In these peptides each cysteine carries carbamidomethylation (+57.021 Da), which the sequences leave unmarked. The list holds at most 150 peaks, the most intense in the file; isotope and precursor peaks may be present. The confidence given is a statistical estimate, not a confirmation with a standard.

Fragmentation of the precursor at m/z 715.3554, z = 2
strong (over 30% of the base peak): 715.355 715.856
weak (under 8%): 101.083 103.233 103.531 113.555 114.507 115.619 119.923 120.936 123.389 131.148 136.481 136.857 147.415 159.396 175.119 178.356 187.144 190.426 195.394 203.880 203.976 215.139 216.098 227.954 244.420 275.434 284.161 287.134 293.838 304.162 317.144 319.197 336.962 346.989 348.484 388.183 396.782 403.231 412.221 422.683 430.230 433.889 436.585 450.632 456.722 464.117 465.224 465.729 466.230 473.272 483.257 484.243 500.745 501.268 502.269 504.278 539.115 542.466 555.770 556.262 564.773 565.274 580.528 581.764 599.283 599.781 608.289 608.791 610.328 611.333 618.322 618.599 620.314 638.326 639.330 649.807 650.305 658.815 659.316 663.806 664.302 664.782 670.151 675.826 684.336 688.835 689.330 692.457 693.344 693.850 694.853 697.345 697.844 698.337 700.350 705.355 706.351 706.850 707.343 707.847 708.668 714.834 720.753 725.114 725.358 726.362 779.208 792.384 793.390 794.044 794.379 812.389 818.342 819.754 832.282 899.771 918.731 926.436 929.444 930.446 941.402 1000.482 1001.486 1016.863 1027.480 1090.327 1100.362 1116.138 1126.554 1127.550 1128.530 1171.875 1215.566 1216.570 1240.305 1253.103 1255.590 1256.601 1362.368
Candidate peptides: {"LTSQAHSSNTVER": 0.99}
PTMs: none
Monoisotopic mass: 1428.6957 Da
Matched intensity: 97%
Backbone bonds with an ion: 12 of 12
Observed mass: 1428.696 Da
Explained peaks:
m/z 175.119: y1
m/z 187.144: a2
m/z 215.139: b2
m/z 216.098: int SQ
m/z 284.161: b3-H2O
m/z 287.134: y2-NH3
m/z 304.162: y2
m/z 317.144: int TSQ
m/z 388.183: y7-NH3^2
m/z 403.231: y3
m/z 412.221: b4-H2O
m/z 430.230: b4
m/z 465.224: y8^2
m/z 465.729: y8^2 M+1
m/z 466.230: y8^2 M+2
m/z 473.272: a5
m/z 483.257: b5-H2O
m/z 484.243: b5-NH3
m/z 500.745: y9^2
m/z 501.268: b5
m/z 502.269: b5 M+1
m/z 504.278: y4
m/z 555.770: y10-H2O^2
m/z 556.262: y10-NH3^2
m/z 564.773: y10^2
m/z 565.274: y10^2 M+1
m/z 599.283: y11-H2O^2
m/z 599.781: y11-NH3^2
m/z 608.289: y11^2
m/z 608.791: y11^2 M+1
m/z 610.328: a6
m/z 611.333: a6 M+1
m/z 618.322: y5
m/z 620.314: b6-H2O
m/z 638.326: b6
m/z 639.330: b6 M+1
m/z 649.807: y12-H2O^2
m/z 650.305: y12-H2O^2 M+1
m/z 658.815: y12^2
m/z 659.316: y12^2 M+1
m/z 705.355: y6
m/z 706.351: p-H2O^2
m/z 706.850: p-H2O^2 M+1
m/z 715.355: p^2
m/z 715.856: p^2 M+1
m/z 725.358: b7
m/z 726.362: b7 M+1
m/z 792.384: y7
m/z 793.390: y7 M+1
m/z 794.379: b8-H2O
m/z 812.389: b8
m/z 926.436: b9
m/z 929.444: y8
m/z 930.446: y8 M+1
m/z 1000.482: y9
m/z 1001.486: y9 M+1
m/z 1027.480: b10
m/z 1126.554: b11
m/z 1127.550: b11 M+1
m/z 1128.530: y10
m/z 1215.566: y11
m/z 1216.570: y11 M+1
m/z 1255.590: b12
m/z 1256.601: b12 M+1

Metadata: Recorded for this sample: run type: standard. Fragmentation used: HCD. The sample consists of synthetic peptides.